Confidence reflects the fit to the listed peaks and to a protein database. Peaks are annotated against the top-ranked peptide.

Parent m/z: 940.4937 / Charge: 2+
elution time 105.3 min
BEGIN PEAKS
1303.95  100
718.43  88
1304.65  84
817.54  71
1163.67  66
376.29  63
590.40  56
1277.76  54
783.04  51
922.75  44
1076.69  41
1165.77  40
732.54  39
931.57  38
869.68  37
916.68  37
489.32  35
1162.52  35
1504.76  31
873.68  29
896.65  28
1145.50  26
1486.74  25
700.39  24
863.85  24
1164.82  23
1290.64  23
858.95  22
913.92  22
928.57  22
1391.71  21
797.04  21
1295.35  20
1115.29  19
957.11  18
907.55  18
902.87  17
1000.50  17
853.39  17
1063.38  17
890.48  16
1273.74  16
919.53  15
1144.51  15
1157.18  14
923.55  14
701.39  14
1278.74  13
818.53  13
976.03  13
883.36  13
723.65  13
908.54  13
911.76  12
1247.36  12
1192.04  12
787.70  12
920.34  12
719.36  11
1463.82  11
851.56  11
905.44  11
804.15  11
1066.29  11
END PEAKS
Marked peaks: 376.29 is y1; 489.32 is y2; 590.40 is y3; 718.43 is y4; 817.54 is y5; 916.68 is y6; 1076.69 is y7; 1163.67 is y8; 1277.76 is y9; 1463.82 is y10; 732.54 is y10^2; 797.04 is y11^2; 853.39 is y12^2; 1063.38 is b9; 1162.52 is b10; 1290.64 is b11; 1391.71 is b12; 1504.76 is b13; 1144.51 is b10-H2O; 1145.50 is b10-NH3; 1486.74 is b13-H2O; 700.39 is b6-NH3 or y4-H2O; 931.57 is parent-H2O^2; 719.36 is y4 iso1; 818.53 is y5 iso1; 1164.82 is y8 iso1; 1278.74 is y9 iso1
Putative peptide: SSLEWNSC(+57.02)VVQTLK(+229.16) [99%]
Mods: carbamidomethylation on C8 and a TMT 6/10/11-plex tag on K14 | Formula: C79[13C]4H135N20[15N]O26S | Precursor error: +0.9 ppm | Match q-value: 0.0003 | Observed mass: 1878.973 Da

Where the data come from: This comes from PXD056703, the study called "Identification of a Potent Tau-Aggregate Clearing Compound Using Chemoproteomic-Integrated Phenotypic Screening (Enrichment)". Sample source (organism): Homo sapiens. Sample conditions: strain: SH-SY5Y; material: cell lysate; extract: streptavidin enrichment of probe-labelled proteins. Enzymatic digestion was performed using trypsin. Acquisition: CID on Orbitrap Fusion Lumos. MS2 resolution: low (0.5 m/z tolerance).